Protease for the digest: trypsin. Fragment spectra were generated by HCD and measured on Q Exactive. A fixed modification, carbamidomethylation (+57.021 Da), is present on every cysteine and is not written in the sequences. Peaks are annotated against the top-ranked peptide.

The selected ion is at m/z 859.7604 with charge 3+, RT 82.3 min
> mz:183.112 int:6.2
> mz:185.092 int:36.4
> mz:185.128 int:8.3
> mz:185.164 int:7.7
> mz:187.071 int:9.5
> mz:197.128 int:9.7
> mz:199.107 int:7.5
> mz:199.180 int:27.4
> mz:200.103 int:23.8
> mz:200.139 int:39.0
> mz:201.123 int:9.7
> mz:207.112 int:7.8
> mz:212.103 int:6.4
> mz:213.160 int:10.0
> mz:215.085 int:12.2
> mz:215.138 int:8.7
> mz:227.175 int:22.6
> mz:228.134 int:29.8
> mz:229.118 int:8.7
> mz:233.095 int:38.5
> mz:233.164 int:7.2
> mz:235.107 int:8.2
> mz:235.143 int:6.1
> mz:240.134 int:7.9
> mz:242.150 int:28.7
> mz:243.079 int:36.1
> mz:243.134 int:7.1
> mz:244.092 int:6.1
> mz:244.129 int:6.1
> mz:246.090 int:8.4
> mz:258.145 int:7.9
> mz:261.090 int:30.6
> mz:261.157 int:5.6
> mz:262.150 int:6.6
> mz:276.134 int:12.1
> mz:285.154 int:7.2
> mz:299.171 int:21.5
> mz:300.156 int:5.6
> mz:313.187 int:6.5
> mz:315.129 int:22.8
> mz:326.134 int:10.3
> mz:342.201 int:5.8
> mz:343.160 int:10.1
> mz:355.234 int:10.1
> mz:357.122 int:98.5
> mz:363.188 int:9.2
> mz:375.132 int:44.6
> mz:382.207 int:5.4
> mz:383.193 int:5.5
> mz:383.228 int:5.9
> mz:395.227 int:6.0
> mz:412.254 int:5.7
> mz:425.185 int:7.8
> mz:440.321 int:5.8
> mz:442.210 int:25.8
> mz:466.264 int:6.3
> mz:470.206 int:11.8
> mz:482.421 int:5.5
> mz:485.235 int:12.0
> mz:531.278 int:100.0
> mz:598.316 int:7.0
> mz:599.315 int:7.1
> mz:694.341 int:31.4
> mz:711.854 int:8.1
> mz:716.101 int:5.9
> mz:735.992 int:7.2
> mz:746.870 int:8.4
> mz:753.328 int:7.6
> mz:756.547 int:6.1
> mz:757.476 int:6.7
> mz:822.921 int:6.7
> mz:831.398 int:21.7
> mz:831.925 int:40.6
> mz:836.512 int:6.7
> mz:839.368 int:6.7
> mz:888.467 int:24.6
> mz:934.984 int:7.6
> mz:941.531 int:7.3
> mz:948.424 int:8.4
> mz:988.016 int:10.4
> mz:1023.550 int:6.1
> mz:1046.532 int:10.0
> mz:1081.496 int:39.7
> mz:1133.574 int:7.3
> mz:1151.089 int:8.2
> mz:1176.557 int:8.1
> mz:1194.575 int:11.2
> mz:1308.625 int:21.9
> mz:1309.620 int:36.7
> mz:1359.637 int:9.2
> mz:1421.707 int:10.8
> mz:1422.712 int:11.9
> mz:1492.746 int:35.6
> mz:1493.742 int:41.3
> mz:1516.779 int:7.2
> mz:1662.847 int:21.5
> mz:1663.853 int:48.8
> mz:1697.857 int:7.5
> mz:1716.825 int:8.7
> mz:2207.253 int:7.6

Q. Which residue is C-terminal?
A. Residue: lysine (K).

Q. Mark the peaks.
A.
363.188  y3
531.278  y5
694.341  y6
831.398  y7
1081.496  y9
1194.575  y10
1308.625  y11
1421.707  y12
1492.746  y13
746.870  y13++
1662.847  y15
831.925  y15++
888.467  y16++
988.016  y18++
261.090  b2
375.132  b3
258.145  y2-H2O
1176.557  y10-H2O
822.921  y15-H2O++
243.079  b2-H2O
357.122  b3-H2O
470.206  b4-H2O
233.095  a2
183.112  int LS-H2O
185.128  int IA
187.071  int DA
200.103  int AQ
200.139  int NI-CO
201.123  int LS
228.134  int NI
229.118  int ID
242.150  int QI
246.090  int MN
299.171  int QIG
300.156  int IDA
313.187  int AQI
315.129  int DAQ
343.160  int NID
355.234  int IGIA
412.254  int QIGI
1422.712  y12 isotope
1493.742  y13 isotope

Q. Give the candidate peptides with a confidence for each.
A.
- EMNIDAQIGIALNLSYHYPASEK (0.99)

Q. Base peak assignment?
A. The ion at m/z 531.278 is y5, corresponding to the last 5 residues (PASEK), charge 1+.

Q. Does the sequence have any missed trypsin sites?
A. None were missed.